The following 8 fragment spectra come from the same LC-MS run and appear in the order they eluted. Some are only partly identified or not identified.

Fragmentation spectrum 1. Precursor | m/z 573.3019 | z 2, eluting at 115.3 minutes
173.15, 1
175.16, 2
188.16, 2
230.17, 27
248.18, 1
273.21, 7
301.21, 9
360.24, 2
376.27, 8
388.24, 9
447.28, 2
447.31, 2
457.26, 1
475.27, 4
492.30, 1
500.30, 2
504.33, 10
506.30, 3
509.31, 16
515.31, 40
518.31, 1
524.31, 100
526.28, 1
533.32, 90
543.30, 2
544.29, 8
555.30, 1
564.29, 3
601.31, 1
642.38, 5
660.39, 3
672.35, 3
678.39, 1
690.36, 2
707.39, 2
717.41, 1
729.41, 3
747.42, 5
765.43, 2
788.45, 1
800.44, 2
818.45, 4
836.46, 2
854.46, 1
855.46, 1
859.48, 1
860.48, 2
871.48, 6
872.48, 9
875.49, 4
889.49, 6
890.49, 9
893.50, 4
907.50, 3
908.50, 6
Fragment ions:
- y1 +K(tmt), 376.27
- y2 +A, 447.31
- y3 +G, 504.33
- b1 +(tmt)-A, 301.21
- b2 +S, 388.24
- b3 +S, 475.27
- y5-H3PO4, 660.39
- y6-H3PO4, 747.42
- b3-H2O, 457.26
- b4-H3PO4, 544.29
- b5-H3PO4, 601.31
- b6-H3PO4, 672.35
- a1, 273.21
- a2, 360.24
- a3, 447.28
- p-H3PO4 2+, 524.31
- p-H2O 2+, 564.29
- cleaved tag, 230.17
Proposed peptide: (tmt)-ASSS(ph)GAK(tmt)
Chance of being right: 95%
Residues whose order the peaks leave open: none

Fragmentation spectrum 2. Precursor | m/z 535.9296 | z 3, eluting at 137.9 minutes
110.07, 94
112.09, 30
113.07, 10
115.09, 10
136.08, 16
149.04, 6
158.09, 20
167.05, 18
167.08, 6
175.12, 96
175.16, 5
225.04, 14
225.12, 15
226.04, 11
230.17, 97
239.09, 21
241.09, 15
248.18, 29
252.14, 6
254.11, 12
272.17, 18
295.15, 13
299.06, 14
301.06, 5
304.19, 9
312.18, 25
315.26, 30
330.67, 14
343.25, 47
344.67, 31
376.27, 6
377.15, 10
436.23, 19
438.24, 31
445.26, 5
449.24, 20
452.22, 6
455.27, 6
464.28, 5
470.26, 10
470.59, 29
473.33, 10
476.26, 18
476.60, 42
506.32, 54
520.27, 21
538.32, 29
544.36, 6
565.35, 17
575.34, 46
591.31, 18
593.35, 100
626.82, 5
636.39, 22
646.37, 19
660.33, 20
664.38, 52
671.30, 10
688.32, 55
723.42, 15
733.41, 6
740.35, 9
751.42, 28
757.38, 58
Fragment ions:
- y1 +R, 175.12
- y2 +H, 312.18
- y3 +H, 449.24
- y3 2+, 225.12
- y4 +A, 520.27
- y5 +A, 591.31
- b1 +(tmt)-I, 343.25
- b2 +Y, 506.32
- b3 +S, 593.35
- b4 +A, 664.38
- b5 +S, 751.42
- y1-NH3, 158.09
- y2-NH3, 295.15
- y6-H3PO4, 660.33
- y6-H3PO4 2+, 330.67
- y7-H3PO4, 757.38
- b3-H2O, 575.34
- b4-H2O, 646.37
- b5-H2O, 733.41
- a1, 315.26
- a3, 565.35
- a4, 636.39
- a5, 723.42
- imm H, 110.07
- imm R-NH3, 112.09
- imm Y, 136.08
- cleaved tag, 230.17
Proposed peptide: (tmt)-IYSASPS(ph)AAHHR
Chance of being right: 99%
Residues whose order the peaks leave open: P6-S7

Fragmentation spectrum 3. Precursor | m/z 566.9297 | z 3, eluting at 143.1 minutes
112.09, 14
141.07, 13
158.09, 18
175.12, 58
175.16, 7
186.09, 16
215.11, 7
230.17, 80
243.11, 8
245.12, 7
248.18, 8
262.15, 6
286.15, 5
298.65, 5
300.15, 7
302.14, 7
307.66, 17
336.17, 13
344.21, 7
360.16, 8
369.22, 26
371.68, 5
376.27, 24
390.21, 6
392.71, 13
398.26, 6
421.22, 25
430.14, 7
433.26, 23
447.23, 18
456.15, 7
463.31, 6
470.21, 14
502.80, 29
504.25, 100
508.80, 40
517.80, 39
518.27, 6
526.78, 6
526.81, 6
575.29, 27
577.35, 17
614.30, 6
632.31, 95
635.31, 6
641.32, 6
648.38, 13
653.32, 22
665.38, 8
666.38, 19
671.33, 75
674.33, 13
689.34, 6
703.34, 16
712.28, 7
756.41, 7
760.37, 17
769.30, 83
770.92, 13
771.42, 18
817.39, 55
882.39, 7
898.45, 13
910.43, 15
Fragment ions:
- y1 +R, 175.12
- y2 +S, 262.15
- y4 +AG, 390.21
- y5 +G, 447.23
- y6 +G, 504.25
- y7 +A, 575.29
- y8 +G, 632.31
- y9 +A, 703.34
- y10 +G, 760.37
- y11 +G, 817.39
- b1 +(tmt)-N, 344.21
- b5, 712.28
- b6 +G, 769.30
- b7 +L, 882.39
- y1-NH3, 158.09
- y2-NH3, 245.12
- y3-NH3, 302.14
- y5-H2O 2+, 215.11
- y8-H2O 2+, 307.66
- y10-H2O 2+, 371.68
- b5-H3PO4, 614.30
- b6-H3PO4, 671.33
- b9-H3PO4, 898.45
- internal GGA, 186.09
- internal GGAG, 243.11
- imm R-NH3, 112.09
- cleaved tag, 230.17
Proposed peptide: (tmt)-NS(ph)SGGGLGGAGAGGAGSR
Chance of being right: 50%
Alternative assignments: (tmt)-NSS(ph)GGGLGGAGAGGAGSR, 45%
Positional isomers that this scan does not fully resolve.

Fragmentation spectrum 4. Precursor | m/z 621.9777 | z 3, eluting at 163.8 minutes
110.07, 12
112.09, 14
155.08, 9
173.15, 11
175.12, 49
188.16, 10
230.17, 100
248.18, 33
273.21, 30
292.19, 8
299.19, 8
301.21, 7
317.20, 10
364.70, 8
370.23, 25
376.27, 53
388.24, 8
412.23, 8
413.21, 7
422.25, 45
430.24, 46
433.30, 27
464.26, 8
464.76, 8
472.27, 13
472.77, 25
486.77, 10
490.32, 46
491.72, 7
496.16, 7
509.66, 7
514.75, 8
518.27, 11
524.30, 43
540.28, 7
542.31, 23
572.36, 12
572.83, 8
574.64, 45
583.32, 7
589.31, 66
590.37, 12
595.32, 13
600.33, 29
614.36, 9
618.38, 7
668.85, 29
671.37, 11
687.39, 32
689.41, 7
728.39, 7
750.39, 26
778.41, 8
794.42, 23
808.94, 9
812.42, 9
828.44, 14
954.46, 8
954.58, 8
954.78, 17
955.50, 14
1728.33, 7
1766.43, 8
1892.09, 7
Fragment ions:
- y1 +R, 175.12
- y4 +PSA, 430.24
- b1 +(tmt)-S, 317.20
- b2 +A, 388.24
- b4 +LA, 572.36
- b5 +D, 687.39
- b6 2+ +R, 422.25
- b7 2+ +E, 486.77
- y4-H2O, 412.23
- y4-NH3, 413.21
- y8-H3PO4, 794.42
- y10-H3PO4 2+, 540.28
- b2-H2O, 370.23
- b7-NH3, 955.50
- b11-H3PO4 2+, 668.85
- p-H3PO4 3+, 589.31
- imm R-NH3, 112.09
- cleaved tag, 230.17
Proposed peptide: (tmt)-SALADREPPTS(ph)PSAR
Chance of being right: 95%
Alternative assignments: (tmt)-SALADREPPT(ph)SPSAR, 5%
Positional isomers that this scan does not fully resolve.
Residues whose order the peaks leave open: L3-A4, P8-S11, P12-A14

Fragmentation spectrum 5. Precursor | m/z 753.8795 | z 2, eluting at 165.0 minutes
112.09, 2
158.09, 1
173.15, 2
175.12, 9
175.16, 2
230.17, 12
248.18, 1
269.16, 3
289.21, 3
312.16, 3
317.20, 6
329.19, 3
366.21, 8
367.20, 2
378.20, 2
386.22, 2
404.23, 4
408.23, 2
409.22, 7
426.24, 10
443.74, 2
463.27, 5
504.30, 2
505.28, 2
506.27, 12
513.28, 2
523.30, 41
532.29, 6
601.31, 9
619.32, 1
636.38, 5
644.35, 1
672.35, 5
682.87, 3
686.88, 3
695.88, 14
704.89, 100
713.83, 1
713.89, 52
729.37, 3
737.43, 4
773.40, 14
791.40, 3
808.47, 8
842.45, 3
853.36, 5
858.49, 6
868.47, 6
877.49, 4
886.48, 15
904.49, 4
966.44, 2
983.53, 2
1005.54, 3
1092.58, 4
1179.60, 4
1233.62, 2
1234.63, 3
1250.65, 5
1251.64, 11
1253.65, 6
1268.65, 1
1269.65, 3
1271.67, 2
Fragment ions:
- y1 +R, 175.12
- y3 +PG, 329.19
- y4 +P, 426.24
- y5 +P, 523.30
- y6 +L, 636.38
- y7 +T, 737.43
- y8 +A, 808.47
- b1 +(tmt)-S, 317.20
- b2 +S, 404.23
- b3 +Q, 532.29
- y1-NH3, 158.09
- y3-NH3, 312.16
- y4-H2O, 408.23
- y4-NH3, 409.22
- y5-NH3, 506.27
- y9-H3PO4, 877.49
- y10-H3PO4, 1005.54
- y11-H3PO4, 1092.58
- b2-H2O, 386.22
- b4-H3PO4, 601.31
- b5-H3PO4, 672.35
- b6-H3PO4, 773.40
- b6-H2O, 853.36
- b7-H3PO4, 886.48
- b7-H2O, 966.44
- b8-H3PO4, 983.53
- a1, 289.21
- a3, 504.30
- p-H3PO4 2+, 704.89
- imm R-NH3, 112.09
- cleaved tag, 230.17
Proposed peptide: (tmt)-SSQS(ph)ATLPPPGR
Chance of being right: 99%
Residues whose order the peaks leave open: P10-G11

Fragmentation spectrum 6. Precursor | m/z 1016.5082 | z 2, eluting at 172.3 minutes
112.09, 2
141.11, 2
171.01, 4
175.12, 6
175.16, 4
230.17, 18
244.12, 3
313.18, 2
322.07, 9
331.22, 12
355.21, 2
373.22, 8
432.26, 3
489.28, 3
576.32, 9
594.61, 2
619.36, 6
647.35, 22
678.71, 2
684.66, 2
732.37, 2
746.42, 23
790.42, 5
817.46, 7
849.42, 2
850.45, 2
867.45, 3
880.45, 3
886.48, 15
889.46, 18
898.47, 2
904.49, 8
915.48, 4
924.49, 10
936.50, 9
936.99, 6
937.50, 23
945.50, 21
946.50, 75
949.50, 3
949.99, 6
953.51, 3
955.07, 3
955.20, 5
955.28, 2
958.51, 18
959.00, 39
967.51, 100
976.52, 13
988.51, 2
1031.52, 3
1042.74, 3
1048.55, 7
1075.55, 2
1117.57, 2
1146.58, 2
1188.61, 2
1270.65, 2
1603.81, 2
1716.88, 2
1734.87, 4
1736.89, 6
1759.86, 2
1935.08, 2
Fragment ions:
- y1 +R, 175.12
- y3 +PT, 373.22
- y7, 850.45
- y9 +PT, 1048.55
- b1 +(tmt)-T, 331.22
- b2 +T, 432.26
- b3 +G, 489.28
- b4 +S, 576.32
- b5 +A, 647.35
- b6 +V, 746.42
- b7 +A, 817.46
- y3-H2O, 355.21
- y6-NH3, 732.37
- y9-NH3, 1031.52
- y10-H3PO4, 1117.57
- y11-H3PO4, 1188.61
- y16-H3PO4, 1603.81
- b8-H3PO4, 886.48
- b16-H3PO4 2+, 880.45
- a5, 619.36
- p-H3PO4 2+, 967.51
- imm R-NH3, 112.09
- cleaved tag, 230.17
Proposed peptide: (tmt)-TTGSAVAS(ph)PTTGYRPTR
Chance of being right: 95%
Residues whose order the peaks leave open: P9-T10, T11-R14, P15-T16

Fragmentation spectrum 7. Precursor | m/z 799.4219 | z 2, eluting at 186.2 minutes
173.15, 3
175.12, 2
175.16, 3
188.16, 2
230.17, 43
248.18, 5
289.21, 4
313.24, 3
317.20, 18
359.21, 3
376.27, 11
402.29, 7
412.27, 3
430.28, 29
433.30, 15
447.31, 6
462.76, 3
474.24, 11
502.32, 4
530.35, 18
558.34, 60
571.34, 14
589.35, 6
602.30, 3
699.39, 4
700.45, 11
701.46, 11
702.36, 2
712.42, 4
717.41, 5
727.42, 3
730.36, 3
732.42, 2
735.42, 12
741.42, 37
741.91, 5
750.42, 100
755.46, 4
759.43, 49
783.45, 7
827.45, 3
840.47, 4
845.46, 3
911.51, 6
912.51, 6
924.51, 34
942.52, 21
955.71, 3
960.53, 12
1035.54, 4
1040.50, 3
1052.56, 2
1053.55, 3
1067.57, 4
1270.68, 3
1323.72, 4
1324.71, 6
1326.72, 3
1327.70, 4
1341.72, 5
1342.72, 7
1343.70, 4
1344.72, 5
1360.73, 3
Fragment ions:
- y1 +K(tmt), 376.27
- y2 +G, 433.30
- y9, 1040.50
- b1 +(tmt)-S, 317.20
- b2 +L, 430.28
- b3 +Q, 558.34
- b5 +PG, 712.42
- b6 +A, 783.45
- b7 +G, 840.47
- b8 +A, 911.51
- y3-H3PO4, 502.32
- y4-H3PO4, 589.35
- y6-H3PO4, 717.41
- y6-H3PO4 2+, 359.21
- y8-H3PO4, 845.46
- y9-H3PO4, 942.52
- b2-H2O, 412.27
- b10-H3PO4, 1067.57
- a1, 289.21
- a2, 402.29
- a3, 530.35
- a6, 755.46
- p-H3PO4 2+, 750.42
- cleaved tag, 230.17
Proposed peptide: (tmt)-SLQPGAGASS(ph)GK(tmt)
Chance of being right: 75%
Alternative assignments: (tmt)-SLQPGAGAS(ph)SGK(tmt), 25%
Positional isomers that this scan does not fully resolve.

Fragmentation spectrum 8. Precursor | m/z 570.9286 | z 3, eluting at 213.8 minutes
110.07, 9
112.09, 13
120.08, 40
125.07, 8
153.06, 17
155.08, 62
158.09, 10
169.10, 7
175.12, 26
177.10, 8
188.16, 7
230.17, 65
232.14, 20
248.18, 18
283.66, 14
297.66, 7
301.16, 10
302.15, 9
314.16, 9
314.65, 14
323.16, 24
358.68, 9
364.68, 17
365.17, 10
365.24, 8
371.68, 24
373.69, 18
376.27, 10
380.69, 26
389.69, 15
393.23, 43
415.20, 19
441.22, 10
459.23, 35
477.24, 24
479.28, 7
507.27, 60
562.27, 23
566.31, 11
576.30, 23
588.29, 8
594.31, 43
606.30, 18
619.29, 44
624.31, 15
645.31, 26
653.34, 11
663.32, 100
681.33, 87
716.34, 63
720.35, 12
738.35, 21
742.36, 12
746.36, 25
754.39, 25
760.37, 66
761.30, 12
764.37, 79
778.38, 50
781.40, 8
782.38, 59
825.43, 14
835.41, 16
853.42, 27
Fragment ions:
- y1 +R, 175.12
- y2 +G, 232.14
- y7, 761.30
- b1 +(tmt)-Y, 393.23
- b2 +N, 507.27
- b3 +S, 594.31
- b4 +S, 681.33
- b5 +T, 782.38
- b6 +A, 853.42
- y1-NH3, 158.09
- y3-H3PO4, 301.16
- y5-H3PO4, 459.23
- y6-H3PO4, 606.30
- y8-H3PO4, 760.37
- y8-H3PO4 2+, 380.69
- b3-H2O, 576.30
- b4-H2O, 663.32
- b5-H2O, 764.37
- b6-H2O, 835.41
- a1, 365.24
- a2, 479.28
- a3, 566.31
- a4, 653.34
- a5, 754.39
- a6, 825.43
- internal PG, 155.08
- internal AP, 169.10
- internal PGF, 302.15
- imm R-NH3, 112.09
- imm F, 120.08
- cleaved tag, 230.17
Proposed peptide: (tmt)-YNSSTAPGFGTS(ph)GR
Chance of being right: 65%
Alternative assignments: (tmt)-YNSSTAPGFGT(ph)SGR, 15%; (tmt)-YNSS(ph)TAPGFGTSGR, 15%
Positional isomers that this scan does not fully resolve.

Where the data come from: The sample analysed here came from Chlamydomonas reinhardtii. Conditions of this sample: method: TMT 6-plex, Q Exactive Plus. Enzymatic digestion was performed using trypsin. Fragmentation was carried out by HCD.